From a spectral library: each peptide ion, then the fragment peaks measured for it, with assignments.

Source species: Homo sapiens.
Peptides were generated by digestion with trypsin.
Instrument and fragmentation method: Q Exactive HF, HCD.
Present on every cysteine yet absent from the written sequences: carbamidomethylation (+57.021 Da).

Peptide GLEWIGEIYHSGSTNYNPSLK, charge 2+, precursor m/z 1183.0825
129.103 10 y1-18
138.056 13
143.119 25 a2
147.114 12 y1
159.093 47 W immonium
171.114 41 b2
185.093 9 int. PS
260.198 18 y2
272.179 10
280.167 11
300.156 53 b3
316.131 15 int. EW
347.230 10 y3
426.274 11 y4-18
441.216 17
444.284 100 y4
458.241 22 a4
486.237 49 b4
554.297 11
558.327 20 y5
571.327 12 a5
599.319 21 b5
721.391 10 y6
785.386 20 b7
835.435 9 y7
861.352 13
883.924 9 y16^2+
1024.413 15
1080.535 26 y10
1167.570 48 y11
1198.598 13 b10
1285.636 10 b11
1304.629 46 y12
1323.573 18
1467.696 43 y13
1580.784 17 y14
1581.767 10
1766.845 31 y16
1768.814 9
1921.895 15 b17
ID confidence: 0.99